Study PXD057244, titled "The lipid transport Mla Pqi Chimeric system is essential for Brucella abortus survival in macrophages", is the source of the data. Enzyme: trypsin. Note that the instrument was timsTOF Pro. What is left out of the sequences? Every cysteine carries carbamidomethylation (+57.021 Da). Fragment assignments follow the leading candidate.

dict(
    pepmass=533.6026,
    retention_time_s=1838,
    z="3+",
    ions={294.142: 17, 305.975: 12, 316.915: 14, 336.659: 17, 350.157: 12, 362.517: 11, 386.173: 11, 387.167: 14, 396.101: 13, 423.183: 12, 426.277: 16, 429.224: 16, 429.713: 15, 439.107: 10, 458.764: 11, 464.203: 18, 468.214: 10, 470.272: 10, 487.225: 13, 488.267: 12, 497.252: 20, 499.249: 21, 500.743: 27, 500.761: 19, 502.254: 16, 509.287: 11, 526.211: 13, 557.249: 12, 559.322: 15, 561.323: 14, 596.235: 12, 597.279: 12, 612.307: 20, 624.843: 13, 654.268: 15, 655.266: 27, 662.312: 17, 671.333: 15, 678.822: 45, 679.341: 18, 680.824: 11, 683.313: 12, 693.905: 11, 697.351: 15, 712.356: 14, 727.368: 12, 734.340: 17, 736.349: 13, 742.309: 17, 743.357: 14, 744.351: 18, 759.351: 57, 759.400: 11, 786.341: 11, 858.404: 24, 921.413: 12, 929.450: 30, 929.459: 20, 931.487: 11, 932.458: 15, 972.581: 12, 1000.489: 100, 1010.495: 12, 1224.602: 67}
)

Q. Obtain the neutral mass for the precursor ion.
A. Multiplying (m/z − 1.00728) by 3 gives a neutral mass of 1597.786 Da.

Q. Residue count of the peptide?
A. It contains 14 residues.

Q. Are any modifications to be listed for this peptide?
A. No modification to report.

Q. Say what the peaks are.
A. y6 (759.351); y7 (858.404); y7++ (429.713); y8 (929.450); y9++ (500.743); y12++ (678.822); y13++ (743.357); b9 (1000.489); y6-NH3 (742.309); y11-NH3 (1224.602); y11-H2O++ (612.307); y13-H2O++ (734.340); b4-H2O (468.214); int CHDL (526.211)

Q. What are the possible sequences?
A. LEDQIAAVCHDLSK [99%]